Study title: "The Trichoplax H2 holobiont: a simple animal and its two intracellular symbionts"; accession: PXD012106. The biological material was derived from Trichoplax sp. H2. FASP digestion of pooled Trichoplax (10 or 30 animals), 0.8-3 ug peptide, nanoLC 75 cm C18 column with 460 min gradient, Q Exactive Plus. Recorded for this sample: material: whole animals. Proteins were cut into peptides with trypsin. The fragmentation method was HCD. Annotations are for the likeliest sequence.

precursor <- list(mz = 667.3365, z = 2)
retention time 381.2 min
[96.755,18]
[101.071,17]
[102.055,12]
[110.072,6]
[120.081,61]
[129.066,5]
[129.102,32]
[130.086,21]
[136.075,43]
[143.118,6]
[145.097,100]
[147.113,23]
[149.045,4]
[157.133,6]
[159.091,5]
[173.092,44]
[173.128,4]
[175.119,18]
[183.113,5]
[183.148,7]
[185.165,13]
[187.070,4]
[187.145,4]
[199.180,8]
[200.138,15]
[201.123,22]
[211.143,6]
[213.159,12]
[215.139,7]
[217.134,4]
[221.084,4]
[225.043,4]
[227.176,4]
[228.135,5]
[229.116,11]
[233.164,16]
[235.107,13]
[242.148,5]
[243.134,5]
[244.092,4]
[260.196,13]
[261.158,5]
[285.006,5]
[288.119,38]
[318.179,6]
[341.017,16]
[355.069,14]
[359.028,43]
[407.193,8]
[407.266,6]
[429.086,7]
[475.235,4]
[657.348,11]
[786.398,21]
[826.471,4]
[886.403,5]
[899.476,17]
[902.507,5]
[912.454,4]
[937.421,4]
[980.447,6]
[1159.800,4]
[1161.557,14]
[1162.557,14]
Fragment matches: y1 +K = 147.113, y2 +L = 260.196, y3 +F = 407.266, y5 +SY = 657.348, y6 +E = 786.398, y7 +I = 899.476, b2 +TA = 173.092, b3 +D = 288.119, y1-H2O = 129.102, y1-NH3 = 130.086, a2 = 145.097, internal-AD = 187.070, internal-IE-CO = 215.139, internal-FI-CO = 233.164, internal-IE = 243.134, internal-FI = 261.158, imm. E = 102.055, imm. F = 120.081, imm. Y = 136.075
ID: TADFIESYFLK
Conf.: almost certain, 99%
Alternative assignments: none in contention
Formula: C64H92N12O19; Mass error: -1.3 ppm; Bond coverage: 8 of 10; Protein: glutathione transferase (TRIADDRAFT_37840, B3RZD9); Precursor neutral mass: 1332.658 Da